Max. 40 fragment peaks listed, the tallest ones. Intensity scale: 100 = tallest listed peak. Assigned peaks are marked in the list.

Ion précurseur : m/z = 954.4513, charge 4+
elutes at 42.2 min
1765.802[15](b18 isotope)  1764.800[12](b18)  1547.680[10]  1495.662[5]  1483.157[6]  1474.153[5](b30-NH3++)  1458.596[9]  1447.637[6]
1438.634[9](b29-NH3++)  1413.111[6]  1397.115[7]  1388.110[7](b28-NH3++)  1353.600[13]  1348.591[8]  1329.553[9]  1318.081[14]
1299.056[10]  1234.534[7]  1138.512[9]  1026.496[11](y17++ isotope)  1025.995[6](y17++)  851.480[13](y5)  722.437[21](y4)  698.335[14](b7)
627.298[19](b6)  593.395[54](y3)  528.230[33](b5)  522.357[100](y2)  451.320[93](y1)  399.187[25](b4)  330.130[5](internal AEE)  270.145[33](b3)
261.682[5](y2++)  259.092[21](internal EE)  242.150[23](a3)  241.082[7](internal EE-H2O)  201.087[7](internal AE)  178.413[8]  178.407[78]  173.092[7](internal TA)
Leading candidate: [+42.0106]-AGVEEVAASGSHLNGDLDPDDREEGAASTAEEAAK[+304.2071] (90%)
Theoretical neutral mass: 3813.7738 Da; Precursor error: +0.6 ppm; Share of listed intensity explained: 73%; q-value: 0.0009; Protein match: Methionine aminopeptidase 2 (METAP2, P50579); Position in protein: 2-36; Species: Homo sapiens; Precursor neutral mass: 3813.776 Da

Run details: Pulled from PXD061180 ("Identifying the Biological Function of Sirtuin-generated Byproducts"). The sample was sourced from Homo sapiens. Recorded for this sample: strain: HCT116; material: cell lysate; extract: soluble fraction after 48-58 °C heat gradient; multiplexed treatments: water control, O-acetyl-ADP-ribose, ADP-ribose, nicotinamide, NAD, AMP (1 mM each). Digestion of the proteins employed trypsin. Spectra were acquired by HCD fragmentation; the instrument was Orbitrap Fusion Lumos.